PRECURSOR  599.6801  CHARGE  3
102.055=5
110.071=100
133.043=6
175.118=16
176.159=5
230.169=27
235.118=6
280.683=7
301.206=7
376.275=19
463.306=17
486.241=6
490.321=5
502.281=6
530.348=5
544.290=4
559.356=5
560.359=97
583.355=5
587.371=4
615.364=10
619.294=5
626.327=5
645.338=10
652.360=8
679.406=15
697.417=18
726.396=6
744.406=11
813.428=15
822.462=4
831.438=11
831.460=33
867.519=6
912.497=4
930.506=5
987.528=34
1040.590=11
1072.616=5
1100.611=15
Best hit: (tmt)-AN(deam)GATVSVGIHPSK(tmt)
Estimated probability: 95%
Modified residues: a TMT 6/10/11-plex tag on the N-terminus, deamidation on N2 and a TMT 6/10/11-plex tag on K14; Elemental formula: C73[13C]8H135N19[15N]2O24; Precursor error: -0.7 ppm; Share of listed intensity explained: 76%; Bond coverage: 11 of 13; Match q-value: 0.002; From protein: KOW domain-containing protein (NEMVEDRAFT_v1g236320, A7RGT2); Order taken from the database: N2-A4
What each peak is:
110.071 → immonium H
230.169 → whole tag
235.118 → internal-HP
280.683 → y3^2
301.206 → b1
376.275 → y1
463.306 → y2
544.290 → b4
560.359 → y3
645.338 → b5
679.406 → y4-H2O
697.417 → y4
726.396 → b6-H2O
744.406 → b6
813.428 → b7-H2O
831.438 → b7
867.519 → y6
912.497 → b8-H2O
930.506 → b8
987.528 → b9
1072.616 → a10
1100.611 → b10

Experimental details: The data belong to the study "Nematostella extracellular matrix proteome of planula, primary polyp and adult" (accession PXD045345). The material is from Nematostella vectensis. Conditions of this sample: material: decellularized mesoglea (extracellular matrix). Proteins were subjected to digestion with trypsin. Instrument for these spectra: Q Exactive.